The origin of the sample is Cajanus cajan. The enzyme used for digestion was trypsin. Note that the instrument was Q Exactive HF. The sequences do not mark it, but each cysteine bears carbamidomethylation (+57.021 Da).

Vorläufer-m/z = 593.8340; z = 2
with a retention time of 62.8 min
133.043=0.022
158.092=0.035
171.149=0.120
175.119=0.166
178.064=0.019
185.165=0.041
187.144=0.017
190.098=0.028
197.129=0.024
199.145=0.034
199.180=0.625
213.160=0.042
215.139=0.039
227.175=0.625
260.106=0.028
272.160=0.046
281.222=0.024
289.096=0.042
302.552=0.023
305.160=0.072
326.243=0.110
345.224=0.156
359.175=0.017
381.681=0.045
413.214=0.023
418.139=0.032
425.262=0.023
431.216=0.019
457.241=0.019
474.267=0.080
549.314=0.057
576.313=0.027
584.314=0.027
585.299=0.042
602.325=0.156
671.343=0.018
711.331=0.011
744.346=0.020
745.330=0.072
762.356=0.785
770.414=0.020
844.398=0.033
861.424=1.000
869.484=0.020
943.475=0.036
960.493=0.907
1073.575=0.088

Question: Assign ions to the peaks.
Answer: 175.119 = y1+ | 345.224 = y3+ | 474.267 = y4+ | 602.325 = y5+ | 762.356 = y6+ | 381.681 = y6++ | 861.424 = y7+ | 431.216 = y7++ | 960.493 = y8+ | 1073.575 = y9+ | 227.175 = b2+ | 326.243 = b3+ | 158.092 = y1-NH3+ | 457.241 = y4-NH3+ | 584.314 = y5-H2O+ | 585.299 = y5-NH3+ | 744.346 = y6-H2O+ | 745.330 = y6-NH3+ | 844.398 = y7-NH3+ | 199.180 = a2+ | 171.149 = internal VV-CO | 185.165 = internal LV-CO | 199.145 = internal VV | 213.160 = internal LV | 260.106 = internal VC | 289.096 = internal CQ | 359.175 = internal VVC | 418.139 = internal CQE | 133.043 = imm. C(cam)

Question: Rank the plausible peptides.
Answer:
  LLVVCQEGLR, firm, 99%

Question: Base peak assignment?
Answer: m/z 861.424 is labelled y7+, which refers to the last 7 residues (VCQEGLR), charge 1+.